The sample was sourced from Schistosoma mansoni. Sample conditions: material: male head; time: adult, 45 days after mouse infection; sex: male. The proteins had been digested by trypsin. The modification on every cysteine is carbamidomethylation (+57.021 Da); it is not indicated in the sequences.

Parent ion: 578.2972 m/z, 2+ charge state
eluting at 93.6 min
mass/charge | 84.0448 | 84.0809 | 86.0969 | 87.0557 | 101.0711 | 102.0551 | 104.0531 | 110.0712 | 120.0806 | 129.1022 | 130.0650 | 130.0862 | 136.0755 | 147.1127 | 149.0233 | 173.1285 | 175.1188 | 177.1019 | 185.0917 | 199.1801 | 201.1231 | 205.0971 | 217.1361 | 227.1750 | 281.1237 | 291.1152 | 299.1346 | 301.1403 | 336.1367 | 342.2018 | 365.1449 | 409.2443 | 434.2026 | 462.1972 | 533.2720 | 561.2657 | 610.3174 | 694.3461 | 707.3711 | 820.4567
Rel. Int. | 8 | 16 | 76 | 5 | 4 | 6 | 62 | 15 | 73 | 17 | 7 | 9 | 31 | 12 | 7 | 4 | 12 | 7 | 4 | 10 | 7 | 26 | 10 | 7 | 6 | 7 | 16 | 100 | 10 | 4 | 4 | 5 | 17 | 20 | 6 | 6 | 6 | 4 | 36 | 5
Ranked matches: {"FGMLPSNYVK": "very strong, 99%"}
Modified residues: none
Molecular formula: C54H82N12O14S
Calculated mass: 1154.5794 Da
Precursor error: +0.4 ppm
Cleavages seen: 6 of 9
Fragment matches: [(84.0809, "imm. K-NH3"), (86.0969, "imm. L/I"), (87.0557, "imm. N"), (104.0531, "imm. M"), (120.0806, "imm. F"), (129.1022, "y1-H2O+"), (130.0862, "y1-NH3+"), (136.0755, "imm. Y"), (147.1127, "y1+"), (177.1019, "a2+"), (185.0917, "int PS"), (205.0971, "b2+"), (281.1237, "int PSN-H2O"), (299.1346, "int PSN"), (336.1367, "b3+"), (365.1449, "int SNY"), (409.2443, "y3+"), (462.1972, "int PSNY"), (561.2657, "int PSNYV"), (610.3174, "y5+"), (707.3711, "y6+"), (820.4567, "y7+")]